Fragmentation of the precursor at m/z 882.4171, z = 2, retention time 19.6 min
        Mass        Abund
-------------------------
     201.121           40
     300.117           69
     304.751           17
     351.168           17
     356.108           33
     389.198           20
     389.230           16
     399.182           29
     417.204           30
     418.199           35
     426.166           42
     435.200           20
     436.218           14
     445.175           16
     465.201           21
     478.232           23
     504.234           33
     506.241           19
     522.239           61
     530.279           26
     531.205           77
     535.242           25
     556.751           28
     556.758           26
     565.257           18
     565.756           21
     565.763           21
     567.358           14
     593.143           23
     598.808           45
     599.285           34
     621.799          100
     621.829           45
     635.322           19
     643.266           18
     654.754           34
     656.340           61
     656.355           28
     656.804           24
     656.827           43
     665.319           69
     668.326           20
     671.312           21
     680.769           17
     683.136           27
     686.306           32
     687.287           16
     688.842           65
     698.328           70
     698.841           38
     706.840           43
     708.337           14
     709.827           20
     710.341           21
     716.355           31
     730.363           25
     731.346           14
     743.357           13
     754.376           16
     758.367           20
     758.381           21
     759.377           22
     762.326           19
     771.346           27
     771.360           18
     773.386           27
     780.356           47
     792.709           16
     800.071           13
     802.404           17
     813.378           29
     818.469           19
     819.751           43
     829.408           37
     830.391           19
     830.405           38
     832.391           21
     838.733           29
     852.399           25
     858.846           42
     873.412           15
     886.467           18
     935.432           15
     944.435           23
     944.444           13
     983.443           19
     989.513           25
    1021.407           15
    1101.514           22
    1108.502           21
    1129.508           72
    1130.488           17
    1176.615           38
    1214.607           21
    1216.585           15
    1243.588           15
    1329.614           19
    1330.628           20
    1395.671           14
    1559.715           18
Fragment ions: 522.239 [y5]; 635.322 [y6 +I]; 935.432 [y9 +DGQ]; 531.205 [b5]; 758.367 [b7 +KV]; 829.408 [b8 +A]; 944.435 [b9 +D]; 1129.508 [b11 +GQ]; 565.257 [b11^2]; 621.799 [b12^2 +I]; 1329.614 [b13 +S]; 665.319 [b13^2]; 1559.715 [b15 +TE]; 780.356 [b15^2]; 417.204 [y4-H2O]; 504.234 [y5-H2O]; 802.404 [y8-H2O]; 426.166 [b4-H2O]; 983.443 [b10-H2O]; 556.751 [b11-NH3^2]; 656.804 [b13-NH3^2]; 706.840 [b14-H2O^2]; 771.360 [b15-H2O^2]; 1101.514 [a11]; 873.412 [prec-H2O^2]; 565.756 [b11^2 iso1]; 565.763 [b11^2 iso1]; 830.405 [b8 iso1]; 1330.628 [b13 iso1]
Putative peptide: (ac)-ATDNSKVADGQISTEVS
Estimated confidence: 99%
Molecular formula: C71H118N20O32 | Calculated monoisotopic mass: 1762.8221 Da | Mass error: -1.4 ppm | Share of listed intensity explained: 35% | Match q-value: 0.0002 | Stretches of unproven order: A1-S5, K6-V7, G10-Q11, T14-E15, V16-S17

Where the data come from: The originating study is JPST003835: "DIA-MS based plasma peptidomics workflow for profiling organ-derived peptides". The sample was prepared from Mus musculus. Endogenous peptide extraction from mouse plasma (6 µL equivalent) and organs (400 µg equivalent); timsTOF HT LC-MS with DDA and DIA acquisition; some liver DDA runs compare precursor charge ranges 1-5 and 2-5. Experimental condition: material: cerebellum; extract: endogenous peptide extract. Digestion protocol: none (no protease). Acquisition was done on timsTOF HT.